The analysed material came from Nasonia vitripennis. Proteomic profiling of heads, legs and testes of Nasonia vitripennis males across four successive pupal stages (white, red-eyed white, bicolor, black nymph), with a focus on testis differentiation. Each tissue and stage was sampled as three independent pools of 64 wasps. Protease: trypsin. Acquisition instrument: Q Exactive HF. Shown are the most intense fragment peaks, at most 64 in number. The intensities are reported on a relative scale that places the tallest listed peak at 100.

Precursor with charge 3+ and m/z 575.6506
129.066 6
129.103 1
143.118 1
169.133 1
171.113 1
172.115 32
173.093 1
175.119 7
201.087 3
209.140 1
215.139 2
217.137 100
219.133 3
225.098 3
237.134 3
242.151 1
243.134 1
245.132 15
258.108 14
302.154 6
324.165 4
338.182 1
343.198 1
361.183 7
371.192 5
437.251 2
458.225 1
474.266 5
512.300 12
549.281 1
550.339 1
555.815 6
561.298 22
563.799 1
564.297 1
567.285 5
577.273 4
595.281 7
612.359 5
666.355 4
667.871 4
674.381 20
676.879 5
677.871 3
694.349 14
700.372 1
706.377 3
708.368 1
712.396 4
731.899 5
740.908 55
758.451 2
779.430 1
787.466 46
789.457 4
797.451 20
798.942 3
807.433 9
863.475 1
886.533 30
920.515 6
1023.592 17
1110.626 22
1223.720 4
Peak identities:
ion	m/z
GA internal	129.066
LG-CO internal	143.118
LG internal	171.113
AE-CO internal	173.093
y1	175.119
AE internal	201.087
HV-CO internal	209.140
EL-CO internal	215.139
a2	217.137
SH internal	225.098
HV internal	237.134
LGA internal	242.151
EL internal	243.134
b2	245.132
GAE internal	258.108
b3	302.154
SHV internal	324.165
LSH internal	338.182
y3	361.183
LGAE internal	371.192
LSHV internal	437.251
y4	474.266
y9²⁺	512.300
y10²⁺	555.815
y5	561.298
y11²⁺	612.359
y12-H2O²⁺	667.871
y6	674.381
y12²⁺	676.879
y13²⁺	712.396
y14-H2O²⁺	731.899
y14²⁺	740.908
y7	787.466
y15²⁺	797.451
y8	886.533
y9	1023.592
y10	1110.626
y11	1223.720
Best match: MLGAELSHVLLSLGER (secure, 99%)
Elemental formula: C75H129N21O23S; Theoretical neutral mass: 1723.9291 Da; Share of listed intensity explained: 80%; Backbone bonds with an ion: 14 of 15; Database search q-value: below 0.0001